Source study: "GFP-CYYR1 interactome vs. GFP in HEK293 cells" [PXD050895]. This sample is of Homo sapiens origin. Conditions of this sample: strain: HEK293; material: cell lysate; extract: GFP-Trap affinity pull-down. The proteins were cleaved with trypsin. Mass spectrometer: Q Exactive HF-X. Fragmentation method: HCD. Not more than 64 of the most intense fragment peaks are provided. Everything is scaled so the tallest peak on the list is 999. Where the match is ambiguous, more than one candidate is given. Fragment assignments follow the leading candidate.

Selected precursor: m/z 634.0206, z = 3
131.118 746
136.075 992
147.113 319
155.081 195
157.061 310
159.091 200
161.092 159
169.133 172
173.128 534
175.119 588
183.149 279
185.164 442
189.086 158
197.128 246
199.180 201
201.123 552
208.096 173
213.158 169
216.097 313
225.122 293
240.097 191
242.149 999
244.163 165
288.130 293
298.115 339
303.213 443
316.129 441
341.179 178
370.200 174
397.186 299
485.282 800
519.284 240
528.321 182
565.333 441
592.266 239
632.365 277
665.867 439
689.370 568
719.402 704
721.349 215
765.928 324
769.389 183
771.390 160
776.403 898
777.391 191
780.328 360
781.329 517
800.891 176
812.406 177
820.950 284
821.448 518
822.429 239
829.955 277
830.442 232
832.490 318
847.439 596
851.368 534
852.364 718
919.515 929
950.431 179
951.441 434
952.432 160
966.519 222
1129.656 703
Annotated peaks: {"y1 +K": 147.11, "y2 +R": 303.21, "y4 +TD": 519.28, "y5 +L": 632.37, "y6 +S": 719.40, "y7 +I": 832.49, "y8 +S": 919.52, "y10 +PL": 1129.66, "y10 2+": 565.33, "y12 2+ +SN": 665.87, "y14 2+ +SL": 765.93, "y15 2+ +Q": 829.96, "b2 +IQ": 242.15, "b7": 771.39, "y15-H2O 2+": 820.95, "y15-NH3 2+": 821.45, "b2-NH3": 225.12}
Call: IQQSLSNPLSISLTDRK
Certainty: almost certain, 99%
Not ruled out: none close
PTMs: none; Formula: C81H142N24O28; Calculated mass: 1899.0425 Da; Precursor error: -1.4 ppm; Bonds covered: 11 of 16; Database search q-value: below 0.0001; Protein: Outer kinetochore KNL1 complex subunit KNL1 (KNL1, Q8NG31); Measured neutral mass: 1899.040 Da; Order taken from the database: I1-Q2, S4-L5, S6-N7, P8-L9, T14-D15